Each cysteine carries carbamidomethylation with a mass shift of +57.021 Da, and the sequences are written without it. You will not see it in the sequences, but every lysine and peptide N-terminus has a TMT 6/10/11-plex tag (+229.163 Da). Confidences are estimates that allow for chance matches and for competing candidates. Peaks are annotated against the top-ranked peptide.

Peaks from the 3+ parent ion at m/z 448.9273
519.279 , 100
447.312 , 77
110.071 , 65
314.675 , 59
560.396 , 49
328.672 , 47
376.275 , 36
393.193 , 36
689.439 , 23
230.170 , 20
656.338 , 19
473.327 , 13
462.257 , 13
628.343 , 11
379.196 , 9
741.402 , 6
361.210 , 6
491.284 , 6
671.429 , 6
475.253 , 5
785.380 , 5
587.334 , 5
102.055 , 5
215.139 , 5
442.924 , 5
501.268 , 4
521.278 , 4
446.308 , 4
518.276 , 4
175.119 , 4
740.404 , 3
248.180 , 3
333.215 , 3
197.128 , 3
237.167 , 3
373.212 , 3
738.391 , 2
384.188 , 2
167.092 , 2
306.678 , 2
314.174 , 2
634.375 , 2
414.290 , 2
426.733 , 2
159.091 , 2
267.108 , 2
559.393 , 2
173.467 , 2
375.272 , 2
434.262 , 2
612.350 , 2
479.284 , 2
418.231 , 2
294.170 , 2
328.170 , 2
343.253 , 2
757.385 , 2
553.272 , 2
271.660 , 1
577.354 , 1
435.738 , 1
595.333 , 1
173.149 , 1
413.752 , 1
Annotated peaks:
ion	m/z
immonium E	102.055
immonium H	110.071
tag ion	230.170
int(HE)	267.108
b4++	328.672
a1	333.215
b1	361.210
y1	376.275
b5-H2O++	384.188
b5++	393.193
y5++	413.752
a2	434.262
parent-H2O+++	442.924
y2	447.312
b2	462.257
a3	491.284
b3-H2O	501.268
b3	519.279
y3	560.396
a4	628.343
b4	656.338
y4-H2O	671.429
y4	689.439
a5	757.385
b5	785.380
Possible peptides:
#1 MTGHELAK | high, 99%
Elemental formula: C53[13C]8H103N13[15N]2O16S
Precursor error: -2.7 ppm
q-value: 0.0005
Protein match: fumarate reductase (NADH) (CTHT_0054940, G0SBV6)
Location: 339-346
Precursor neutral mass: 1343.760 Da

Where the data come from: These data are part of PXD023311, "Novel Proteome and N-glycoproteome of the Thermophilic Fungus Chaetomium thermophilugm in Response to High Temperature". The sample material stems from Thermochaetoides thermophila. Experimental condition: strain: CGMCC 3.17990; material: mycelium; medium: CCM medium; time: 3 days growth; temperature: 30, 50 and 55 °C mixed in one TMT set; fraction: 5. Enzyme used for proteolysis: trypsin. Acquisition: HCD on Q Exactive Plus.